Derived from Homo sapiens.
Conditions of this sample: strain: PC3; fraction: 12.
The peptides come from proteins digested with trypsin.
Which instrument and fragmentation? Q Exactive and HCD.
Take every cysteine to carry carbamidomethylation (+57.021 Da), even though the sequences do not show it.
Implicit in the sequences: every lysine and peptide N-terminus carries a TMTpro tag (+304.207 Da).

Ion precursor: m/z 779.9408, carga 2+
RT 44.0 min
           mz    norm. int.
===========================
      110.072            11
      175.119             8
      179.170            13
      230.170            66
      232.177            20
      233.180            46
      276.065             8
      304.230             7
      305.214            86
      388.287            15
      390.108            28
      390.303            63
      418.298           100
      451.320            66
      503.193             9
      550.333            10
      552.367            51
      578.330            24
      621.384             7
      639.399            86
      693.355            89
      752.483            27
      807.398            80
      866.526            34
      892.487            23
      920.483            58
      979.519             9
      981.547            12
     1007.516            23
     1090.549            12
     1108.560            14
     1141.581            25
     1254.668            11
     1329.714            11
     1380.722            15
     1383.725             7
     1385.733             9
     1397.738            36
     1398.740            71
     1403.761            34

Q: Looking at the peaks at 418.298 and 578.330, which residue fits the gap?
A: With a residue mass of 160.031, cysteine (C) with carbamidomethylation matches the gap of 160.032.

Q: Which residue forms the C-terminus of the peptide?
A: Lysine [K].

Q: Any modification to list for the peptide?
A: No, none.

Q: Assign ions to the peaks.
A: 451.320: y1, 552.367: y2, 639.399: y3, 752.483: y4, 866.526: y5, 981.547: y6, 1141.581: y7, 418.298: b1, 578.330: b2, 693.355: b3, 807.398: b4, 920.483: b5, 1007.516: b6, 1108.560: b7, 621.384: y3-H2O, 1090.549: b7-H2O, 390.303: a1, 550.333: a2, 892.487: a5, 979.519: a6, 276.065: int CD, 390.108: int CDN, 503.193: int CDNL, 305.214: tag ion

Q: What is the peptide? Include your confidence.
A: LCDNLSTK
Confidence: 99%

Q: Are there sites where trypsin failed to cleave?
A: There are none.

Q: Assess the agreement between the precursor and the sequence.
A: Calculation gives m/z 779.9414, hence an error of -0.7 ppm.

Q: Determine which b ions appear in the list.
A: b1, b2, b3, b4, b5, b6 and b7.